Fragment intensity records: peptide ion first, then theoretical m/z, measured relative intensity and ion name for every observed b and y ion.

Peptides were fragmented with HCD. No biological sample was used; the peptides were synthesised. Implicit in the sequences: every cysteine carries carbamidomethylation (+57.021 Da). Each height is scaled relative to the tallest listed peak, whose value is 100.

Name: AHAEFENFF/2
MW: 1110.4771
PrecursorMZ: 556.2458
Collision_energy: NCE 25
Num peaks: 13
166.086 53 y1+
209.103 5 b2+
280.140 3 b3+
313.155 22 y2+
343.151 7 b6++
400.172 10 b7++
409.183 11 b4+
427.198 2 y3+
473.706 9 b8++
556.251 28 b5+
685.294 26 b6+
799.337 100 b7+
946.405 50 b8+

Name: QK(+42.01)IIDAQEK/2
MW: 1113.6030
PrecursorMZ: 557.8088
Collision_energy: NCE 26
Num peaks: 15
147.113 13 y1+
276.155 8 y2+
299.171 25 b2+
404.214 6 y3+
408.727 2 y7++
412.255 9 b3+
475.251 37 y4+
493.779 5 y8++
590.278 72 y5+
640.366 2 b5+
703.362 97 y6+
711.404 2 b6+
816.446 100 y7+
968.505 2 b8+
986.552 6 y8+

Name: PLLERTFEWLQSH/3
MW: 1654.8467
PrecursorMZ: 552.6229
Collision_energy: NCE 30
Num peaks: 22
156.077 41 y1+
211.144 28 b2+
243.109 31 y2+
324.228 3 b3+
355.713 3 b6++
371.167 9 y3+
429.248 6 b7++
484.251 10 y4+
493.769 7 b8++
586.809 9 b9++
602.299 6 y9++
643.351 3 b10++
666.820 15 y10++
670.331 12 y5+
707.380 3 b11++
723.362 100 y11++
779.904 53 y12++
799.373 4 y6+
857.488 3 b7+
986.531 9 b8+
1172.610 4 b9+
1203.591 8 y9+

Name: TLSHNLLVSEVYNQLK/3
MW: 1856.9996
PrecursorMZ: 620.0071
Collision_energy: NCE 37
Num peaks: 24
147.113 11 y1+
215.139 7 b2+
260.197 14 y2+
277.140 4 b5++
302.171 1 b3+
333.184 2 y5++
333.682 7 b6++
388.255 12 y3+
390.224 3 b7++
439.230 8 b4+
483.274 1 b9++
502.298 33 y4+
553.273 40 b5+
665.362 71 y5+
666.357 100 b6+
764.430 38 y6+
779.441 47 b7+
878.509 11 b8+
893.473 12 y7+
965.541 2 b9+
980.505 34 y8+
1079.573 7 y9+
1094.584 4 b10+
1193.652 1 b11+

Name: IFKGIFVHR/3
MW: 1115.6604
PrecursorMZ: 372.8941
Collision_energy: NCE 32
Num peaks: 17
156.593 5 y2++
175.119 26 y1+
206.127 1 y3++
261.160 2 b2+
279.661 5 y4++
312.178 28 y2+
364.714 3 y6++
389.255 1 b3+
411.246 25 y3+
428.761 17 y7++
446.276 7 b4+
502.295 2 y8++
558.315 40 y4+
671.399 10 y5+
706.429 2 b6+
728.420 100 y6+
856.515 4 y7+

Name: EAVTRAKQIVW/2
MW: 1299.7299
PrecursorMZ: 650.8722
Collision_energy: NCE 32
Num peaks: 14
201.087 50 b2+
205.097 100 y1+
300.155 11 b3+
304.166 80 y2+
442.751 64 b8++
499.293 61 b9++
548.827 60 b10++
557.304 10 b5+
756.436 73 b7+
884.495 68 b8+
997.579 74 b9+
1001.589 12 y8+
1096.647 37 b10+
1100.657 15 y9+

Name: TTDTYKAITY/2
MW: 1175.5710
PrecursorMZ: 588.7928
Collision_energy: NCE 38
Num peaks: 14
182.081 100 y1+
203.103 46 b2+
283.129 71 y2+
318.130 18 b3+
391.190 2 b7++
419.177 16 b4+
582.241 7 b5+
595.345 16 y5+
710.336 5 b6+
758.408 6 y6+
781.373 36 b7+
859.456 5 y7+
894.457 8 b8+
974.483 5 y8+

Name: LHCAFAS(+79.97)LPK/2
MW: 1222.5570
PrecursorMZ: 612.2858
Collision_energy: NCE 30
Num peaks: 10
147.113 26 y1+
244.166 35 y2+
251.150 100 b2+
411.181 28 b3+
482.218 8 b4+
555.744 5 y9++
629.286 7 b5+
700.324 6 b6+
813.391 5 y7+
973.421 12 y8+